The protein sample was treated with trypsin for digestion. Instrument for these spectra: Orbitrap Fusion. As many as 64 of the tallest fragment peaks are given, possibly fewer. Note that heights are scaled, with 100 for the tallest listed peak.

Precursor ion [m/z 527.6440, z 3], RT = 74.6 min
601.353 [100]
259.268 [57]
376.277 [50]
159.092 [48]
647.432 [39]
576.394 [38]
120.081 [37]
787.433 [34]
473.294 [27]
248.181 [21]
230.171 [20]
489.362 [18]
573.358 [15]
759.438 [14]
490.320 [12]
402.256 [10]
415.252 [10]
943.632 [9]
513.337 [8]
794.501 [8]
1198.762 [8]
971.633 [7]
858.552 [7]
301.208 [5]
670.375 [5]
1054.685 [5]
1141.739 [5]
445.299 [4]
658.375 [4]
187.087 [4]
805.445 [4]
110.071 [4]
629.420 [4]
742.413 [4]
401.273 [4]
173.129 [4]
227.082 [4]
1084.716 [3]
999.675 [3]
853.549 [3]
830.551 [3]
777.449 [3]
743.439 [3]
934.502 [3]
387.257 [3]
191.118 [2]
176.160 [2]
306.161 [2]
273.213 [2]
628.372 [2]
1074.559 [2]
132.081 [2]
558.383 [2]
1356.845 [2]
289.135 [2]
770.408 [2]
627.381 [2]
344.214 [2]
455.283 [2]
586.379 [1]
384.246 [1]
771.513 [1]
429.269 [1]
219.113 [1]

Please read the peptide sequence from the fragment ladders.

Taking the precursor at m/z 527.6440 with its charge of 3+, we get a neutral mass of 1579.910 Da.

y series read C-terminus first; origin at water plus a proton (19.018):
y1 376.277: +357.259 = K(+229.16)
y2 489.362: +113.085 = L/I
y3 576.394: +87.032 = S
y4 647.432: +71.038 = A
y5 794.501: +147.069 = F
Spacing between the final y ion and MH+: 786.42 = an unread stretch

The b-ion series, read from the N-terminus, with a start of 1.007 (one proton):
b1 301.208: +300.201 = A with the terminal +229.16
b2 402.256: +101.048 = T
b3 473.294: +71.038 = A
b4 601.353: +128.059 = Q
b5 787.433: +186.080 = W
b6 934.502: +147.069 = F

The peptide assignment is [TMT6plex]-ATAQWFASIK[TMT6plex], for which the calculated mass is 1579.913 Da. These steps cannot tell L from I.

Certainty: confident, 99%
Labelled peaks: 120.081 imm F | 159.092 imm W | 191.118 int(FA-28) | 219.113 int(FA) | 230.171 whole tag | 273.213 a1 | 301.208 b1 | 376.277 y1 | 384.246 b2-18 | 402.256 b2 | 445.299 a3 | 455.283 b3-18 | 473.294 b3 | 489.362 y2 | 558.383 y3-18 | 573.358 a4 | 576.394 y3 | 601.353 b4 | 629.420 y4-18 | 647.432 y4 | 759.438 a5 | 770.408 b5-17 | 787.433 b5 | 794.501 y5 | 934.502 b6 | 1074.559 b8-18